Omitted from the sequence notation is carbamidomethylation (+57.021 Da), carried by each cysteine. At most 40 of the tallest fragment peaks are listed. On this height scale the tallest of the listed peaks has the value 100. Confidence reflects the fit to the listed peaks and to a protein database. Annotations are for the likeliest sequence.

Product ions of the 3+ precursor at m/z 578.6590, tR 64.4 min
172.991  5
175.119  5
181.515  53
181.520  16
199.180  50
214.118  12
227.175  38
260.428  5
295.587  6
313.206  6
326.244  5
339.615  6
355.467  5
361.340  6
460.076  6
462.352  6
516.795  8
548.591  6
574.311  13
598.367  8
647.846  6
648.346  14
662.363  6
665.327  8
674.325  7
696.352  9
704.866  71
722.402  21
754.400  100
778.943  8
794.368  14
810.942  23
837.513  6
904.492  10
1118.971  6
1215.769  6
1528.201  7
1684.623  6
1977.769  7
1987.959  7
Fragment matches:
| m/z | ion |
|---|---|
| 175.119 | y1+ +R |
| 662.363 | y5+ |
| 904.492 | y7+ +EI |
| 516.795 | y8++ +K |
| 574.311 | y9++ +D |
| 647.846 | y10++ +F |
| 704.866 | y11++ +N |
| 754.400 | y12++ +V |
| 810.942 | y13++ +L |
| 227.175 | b2+ +IL |
| 326.244 | b3+ +V |
| 598.367 | y5-CH4SO+ |
| 696.352 | y11-NH3++ |
| 722.402 | y12-CH4SO++ |
| 778.943 | y13-CH4SO++ |
| 199.180 | a2+ |
| 214.118 | VN internal |
Top hit: ILVNFDKEIM[Oxidation]QLVR (0.99)
Elemental formula: C78H132N20O22S
Calculated monoisotopic mass: 1732.9546 Da
Matched intensity: 65%
Bond coverage: 9 of 13
Source protein: Dynein gamma chain, flagellar outer arm (ODA2, Q39575)
Residues: 656-669
Protein's organism: Chlamydomonas reinhardtii

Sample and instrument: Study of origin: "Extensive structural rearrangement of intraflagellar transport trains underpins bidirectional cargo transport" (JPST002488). Species: Chlamydomonas reinhardtii. Deciliated cilia cross-linked in situ with 1 mM DSSO, acetone precipitated, reduced, alkylated, digested with trypsin/LysC, C18 desalted, fractionated by Superdex 30 size exclusion chromatography; Orbitrap Eclipse LC-MS with FAIMS at several compensation voltages. Digestion enzyme: trypsin. Analysis was carried out on Orbitrap Eclipse.